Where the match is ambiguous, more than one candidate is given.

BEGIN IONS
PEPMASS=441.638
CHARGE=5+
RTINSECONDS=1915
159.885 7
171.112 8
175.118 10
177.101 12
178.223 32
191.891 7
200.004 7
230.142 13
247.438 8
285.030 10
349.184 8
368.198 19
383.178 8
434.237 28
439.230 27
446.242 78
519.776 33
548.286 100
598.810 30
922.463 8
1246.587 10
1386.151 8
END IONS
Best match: AVHKGDSVTITGFGVFEQRR
Estimated confidence: 90%
Other candidates: none close
Formula: C97H154N30O29
Monoisotopic mass: 2203.1498 Da
Matched intensity: 68%
Cleavages seen: 8 of 19
Observed mass: 2203.154 Da
Fragment annotation:
| m/z | ion |
|---|---|
| 548.286 | y9++ |
| 446.242 | y7++ |
| 519.776 | y8++ |
| 598.810 | y10++ |
| 439.230 | b9-H2O++ |
| 368.198 | y5++ |
| 230.142 | y3++ |
| 175.118 | y1+ |
| 171.112 | b2+ |

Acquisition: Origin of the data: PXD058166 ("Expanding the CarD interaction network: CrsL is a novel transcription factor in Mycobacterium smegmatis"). Sampled organism(s): Mycolicibacterium smegmatis. Sample conditions: material: cells; genotype: ApeB-FLAG; treatment: anhydrotetracycline induction; dose: 10 ng/mL anhydrotetracycline; time: exponential phase (6 h); medium: Middlebrook 7H9 with 0.2% glycerol and 0.05% Tween 80; extract: anti-FLAG immunoprecipitation eluate. The protein sample was treated with trypsin for digestion. How were the spectra acquired? On Orbitrap Fusion Lumos, using HCD.